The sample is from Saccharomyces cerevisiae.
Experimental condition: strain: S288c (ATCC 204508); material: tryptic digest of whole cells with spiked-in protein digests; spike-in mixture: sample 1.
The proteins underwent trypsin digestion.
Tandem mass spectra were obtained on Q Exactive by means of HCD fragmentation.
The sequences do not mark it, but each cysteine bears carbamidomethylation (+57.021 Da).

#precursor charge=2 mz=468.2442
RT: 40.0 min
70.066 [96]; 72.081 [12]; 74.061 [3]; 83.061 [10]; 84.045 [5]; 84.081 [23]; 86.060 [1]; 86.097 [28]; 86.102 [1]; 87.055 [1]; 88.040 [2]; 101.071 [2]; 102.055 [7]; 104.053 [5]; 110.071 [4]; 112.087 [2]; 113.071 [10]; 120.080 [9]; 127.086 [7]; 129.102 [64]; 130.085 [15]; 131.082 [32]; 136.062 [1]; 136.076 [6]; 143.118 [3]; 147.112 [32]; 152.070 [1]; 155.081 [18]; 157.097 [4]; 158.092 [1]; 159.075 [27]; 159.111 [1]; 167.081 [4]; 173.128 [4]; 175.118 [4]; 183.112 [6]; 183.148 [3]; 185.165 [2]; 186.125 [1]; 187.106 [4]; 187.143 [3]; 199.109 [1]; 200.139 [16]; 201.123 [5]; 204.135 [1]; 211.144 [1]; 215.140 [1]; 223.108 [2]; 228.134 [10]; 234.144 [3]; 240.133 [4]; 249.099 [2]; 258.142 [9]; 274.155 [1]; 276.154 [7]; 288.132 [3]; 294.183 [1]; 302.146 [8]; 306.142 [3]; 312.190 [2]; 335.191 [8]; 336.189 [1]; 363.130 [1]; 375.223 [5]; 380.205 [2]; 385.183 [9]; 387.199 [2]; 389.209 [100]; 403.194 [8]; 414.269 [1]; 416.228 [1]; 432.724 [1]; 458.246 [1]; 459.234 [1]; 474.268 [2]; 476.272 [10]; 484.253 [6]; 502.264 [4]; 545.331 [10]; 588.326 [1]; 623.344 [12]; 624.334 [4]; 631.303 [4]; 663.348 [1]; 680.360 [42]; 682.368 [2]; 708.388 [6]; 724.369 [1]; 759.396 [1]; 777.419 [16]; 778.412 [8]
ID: ASPGFTVEK
Chance of being right: 99%
Other possibilities: -
PTMs: none | Elemental formula: C42H66N10O14 | Calculated mass: 934.4760 Da | Bond coverage: 8 of 8 | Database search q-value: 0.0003 | Species: Saccharomyces cerevisiae | Residues whose order the peaks leave open: none
Labelled peaks:
70.066,immonium P
72.081,immonium V
74.061,immonium T
84.045,immonium E-H2O
84.081,immonium K-NH3
102.055,immonium E
120.080,immonium F
127.086,int PG-CO
129.102,y1-H2O
130.085,y1-NH3
131.082,a2
147.112,y1
155.081,int PG
159.075,b2
173.128,int TV-CO
183.112,int TV-H2O
201.123,int TV
228.134,a3
258.142,y2-H2O
276.154,y2
288.132,int GFT-H2O
306.142,int GFT
375.223,y3
380.205,y7-H2O 2+
389.209,y7 2+
403.194,int PGFT
432.724,y8 2+
459.234,p-H2O 2+
476.272,y4
502.264,int PGFTV
623.344,y5
631.303,int PGFTVE
680.360,y6
759.396,y7-H2O
777.419,y7